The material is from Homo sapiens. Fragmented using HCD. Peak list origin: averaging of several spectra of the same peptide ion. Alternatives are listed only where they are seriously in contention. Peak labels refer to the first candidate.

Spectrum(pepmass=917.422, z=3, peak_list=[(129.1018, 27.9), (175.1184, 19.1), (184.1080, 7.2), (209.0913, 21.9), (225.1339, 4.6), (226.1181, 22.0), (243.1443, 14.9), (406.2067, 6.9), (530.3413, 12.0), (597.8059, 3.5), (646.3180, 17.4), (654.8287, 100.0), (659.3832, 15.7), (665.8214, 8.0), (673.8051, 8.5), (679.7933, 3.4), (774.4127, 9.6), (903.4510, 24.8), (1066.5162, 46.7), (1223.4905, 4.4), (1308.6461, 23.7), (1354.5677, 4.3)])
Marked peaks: y1 +R 175.1184; y4 +INK 530.3413; y5 +E 659.3832; y6 +D 774.4127; y7 +E 903.4510; y8 +Y 1066.5162; y9(2+) +K 597.8059; y10 +N 1308.6461; y10(2+) 654.8287; b2 +KN 243.1443; y10-NH3(2+) 646.3180; b2-H2O 225.1339; b2-NH3 226.1181; int(NKY) 406.2067
Top candidate: KNM[Oxidation]QDM[Oxidation]VEDYRNKYEDEINKR (90%)
Elemental formula: C113H180N34O42S2; Theoretical neutral mass: 2749.2436 Da; Residues the ladder does not order: K1-N2, M3-R11, I18-K20